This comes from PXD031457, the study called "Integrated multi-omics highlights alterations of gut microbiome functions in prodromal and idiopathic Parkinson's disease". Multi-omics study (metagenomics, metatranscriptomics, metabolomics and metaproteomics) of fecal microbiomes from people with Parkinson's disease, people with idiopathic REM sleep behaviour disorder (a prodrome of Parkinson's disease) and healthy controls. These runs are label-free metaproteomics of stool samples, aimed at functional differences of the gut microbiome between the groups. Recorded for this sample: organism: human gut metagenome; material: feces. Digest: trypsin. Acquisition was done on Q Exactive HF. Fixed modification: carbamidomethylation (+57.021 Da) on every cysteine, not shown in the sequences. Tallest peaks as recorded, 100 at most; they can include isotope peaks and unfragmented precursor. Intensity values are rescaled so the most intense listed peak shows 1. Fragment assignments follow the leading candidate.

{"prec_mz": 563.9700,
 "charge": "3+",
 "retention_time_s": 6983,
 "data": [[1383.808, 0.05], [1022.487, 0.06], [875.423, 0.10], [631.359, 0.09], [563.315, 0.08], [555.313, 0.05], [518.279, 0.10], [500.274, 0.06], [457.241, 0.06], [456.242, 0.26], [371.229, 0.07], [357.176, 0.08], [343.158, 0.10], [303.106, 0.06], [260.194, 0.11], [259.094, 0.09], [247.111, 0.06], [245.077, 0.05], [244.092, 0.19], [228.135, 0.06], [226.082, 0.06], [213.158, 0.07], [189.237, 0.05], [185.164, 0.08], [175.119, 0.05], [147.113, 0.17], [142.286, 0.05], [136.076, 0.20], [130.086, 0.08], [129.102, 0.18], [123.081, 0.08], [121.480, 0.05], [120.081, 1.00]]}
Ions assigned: 120.081 imm(F); 129.102 y1-H2O; 130.086 y1-NH3; 147.113 y1; 185.164 a2; 213.158 b2; 226.082 int NE-H2O; 228.135 int LN; 244.092 int NE; 245.077 int DE; 259.094 int EE; 260.194 y2; 343.158 int NEV; 357.176 int LNE; 371.229 y3-H2O; 456.242 b4; 457.241 b4 13C; 500.274 y4-H2O; 518.279 y4; 555.313 b5; 631.359 y5; 875.423 y7; 1022.487 y8
Best hit: VLNEVIFDELEEIK
Estimated confidence: 99%
Competing matches: n/a
PTMs: none
Calculated mass: 1688.8873 Da
Error: +0.5 ppm
Matched intensity: 81%
Measured neutral mass: 1688.888 Da